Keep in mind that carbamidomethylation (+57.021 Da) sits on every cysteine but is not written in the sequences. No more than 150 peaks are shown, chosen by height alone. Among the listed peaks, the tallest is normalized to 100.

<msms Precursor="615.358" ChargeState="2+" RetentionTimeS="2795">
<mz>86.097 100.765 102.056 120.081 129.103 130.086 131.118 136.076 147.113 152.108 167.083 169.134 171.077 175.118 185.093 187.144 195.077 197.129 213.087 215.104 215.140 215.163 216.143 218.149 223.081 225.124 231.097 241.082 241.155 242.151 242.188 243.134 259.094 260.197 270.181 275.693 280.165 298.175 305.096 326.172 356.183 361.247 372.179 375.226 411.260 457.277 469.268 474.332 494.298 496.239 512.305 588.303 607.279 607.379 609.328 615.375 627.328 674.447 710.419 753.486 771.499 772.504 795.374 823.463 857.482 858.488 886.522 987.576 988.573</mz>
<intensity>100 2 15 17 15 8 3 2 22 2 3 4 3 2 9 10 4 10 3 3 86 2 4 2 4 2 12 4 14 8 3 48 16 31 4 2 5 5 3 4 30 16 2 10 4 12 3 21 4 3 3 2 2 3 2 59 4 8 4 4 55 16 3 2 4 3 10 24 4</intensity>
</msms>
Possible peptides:
- LETDPSILTLK 99%
Elemental formula: C55H96N12O19; Theoretical neutral mass: 1228.6915 Da; Intensity explained: 66%; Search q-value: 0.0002; Protein's organism: Sordaria macrospora; Residues the ladder does not order: L1-E2, S6-I7
Fragment ions:
- 86.097: immonium L/I
- 215.140: a2
- 771.499: y7
- 243.134: b2
- 260.197: y2
- 987.576: y9
- 147.113: y1
- 474.332: y4
- 361.247: y3
- 772.504: y7 isotope
- 129.103: y1-H2O
- 102.056: immonium E
- 231.097: ET internal
- 886.522: y8
- 185.093: PS internal
- 130.086: y1-NH3
- 674.447: y6
- 280.165: PSI-H2O internal
- 298.175: PSI internal
- 326.172: b3-H2O
- 494.298: y9 2+
- 988.573: y9 isotope
- 411.260: PSIL internal
- 753.486: y7-H2O
- 216.143: a2 isotope
- 167.083: PS-H2O internal
- 213.087: DP internal
- 242.188: y2-H2O
- 225.124: b2-H2O

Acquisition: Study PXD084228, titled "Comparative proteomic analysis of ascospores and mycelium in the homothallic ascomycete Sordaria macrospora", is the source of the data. The sample under study is from Sordaria macrospora. Recorded for this sample: genotype: wild type; medium: SWG medium. Digested with trypsin. Fragment spectra were generated by HCD and measured on Q Exactive HF.